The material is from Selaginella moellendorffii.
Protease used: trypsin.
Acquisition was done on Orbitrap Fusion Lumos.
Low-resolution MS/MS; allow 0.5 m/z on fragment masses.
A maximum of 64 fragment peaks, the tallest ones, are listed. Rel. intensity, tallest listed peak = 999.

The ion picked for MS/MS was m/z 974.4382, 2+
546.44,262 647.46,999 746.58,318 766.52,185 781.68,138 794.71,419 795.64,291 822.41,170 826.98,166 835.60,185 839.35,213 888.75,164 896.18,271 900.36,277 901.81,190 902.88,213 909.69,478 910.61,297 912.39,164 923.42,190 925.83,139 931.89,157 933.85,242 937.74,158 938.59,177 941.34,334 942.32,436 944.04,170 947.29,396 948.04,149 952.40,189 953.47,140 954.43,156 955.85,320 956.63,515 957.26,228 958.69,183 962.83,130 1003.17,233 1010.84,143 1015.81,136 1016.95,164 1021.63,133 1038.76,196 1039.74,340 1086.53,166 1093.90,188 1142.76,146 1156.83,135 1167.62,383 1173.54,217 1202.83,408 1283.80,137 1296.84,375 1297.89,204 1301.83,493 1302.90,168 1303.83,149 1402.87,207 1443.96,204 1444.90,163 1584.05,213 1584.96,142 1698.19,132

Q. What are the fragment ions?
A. 647.46: y5 | 1301.83: b10 | 909.69: y7 | 1202.83: b9 | 1167.62: y9 | 1296.84: y10 | 1039.74: b8 | 746.58: y6 | 546.44: y4 | 1402.87: b11 | 1297.89: y10+i | 1443.96: y11 | 1038.76: y8 | 835.60: y13²⁺ | 1302.90: b10+i | 1444.90: y11+i | 781.68: b6 | 1283.80: b10-H2O | 1021.63: b8-H2O or y8-NH3

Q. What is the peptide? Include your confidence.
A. DYLLM(ox)EEEYVTNQER (very strong)

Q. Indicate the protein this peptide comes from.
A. AAA+ ATPase domain-containing protein (SELMODRAFT_267030, D8R6E7), residues 74 to 88.

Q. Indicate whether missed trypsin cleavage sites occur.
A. Missed sites: 0.